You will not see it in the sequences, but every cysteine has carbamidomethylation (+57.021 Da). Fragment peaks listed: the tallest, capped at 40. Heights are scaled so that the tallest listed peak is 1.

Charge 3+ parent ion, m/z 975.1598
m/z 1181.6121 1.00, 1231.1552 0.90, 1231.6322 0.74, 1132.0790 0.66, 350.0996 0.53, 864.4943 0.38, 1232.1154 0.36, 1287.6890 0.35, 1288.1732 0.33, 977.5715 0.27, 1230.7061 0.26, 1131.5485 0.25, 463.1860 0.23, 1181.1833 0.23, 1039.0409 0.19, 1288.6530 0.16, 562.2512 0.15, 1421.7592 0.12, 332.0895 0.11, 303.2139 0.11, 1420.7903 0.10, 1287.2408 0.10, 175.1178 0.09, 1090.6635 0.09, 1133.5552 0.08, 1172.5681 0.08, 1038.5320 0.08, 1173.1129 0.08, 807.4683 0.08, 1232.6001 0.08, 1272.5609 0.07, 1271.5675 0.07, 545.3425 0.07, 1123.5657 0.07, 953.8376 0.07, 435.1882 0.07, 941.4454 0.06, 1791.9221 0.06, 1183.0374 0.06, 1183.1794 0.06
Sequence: no confident match

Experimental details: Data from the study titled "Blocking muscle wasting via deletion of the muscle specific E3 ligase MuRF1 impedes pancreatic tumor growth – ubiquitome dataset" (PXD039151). The origin of the sample is Mus musculus. The sample: material: tibialis anterior muscle (pooled); extract: diGly (K-ε-GG) ubiquitin remnant peptide enrichment. The sample was digested using trypsin. Spectra from Orbitrap Fusion Lumos, fragmentation method HCD.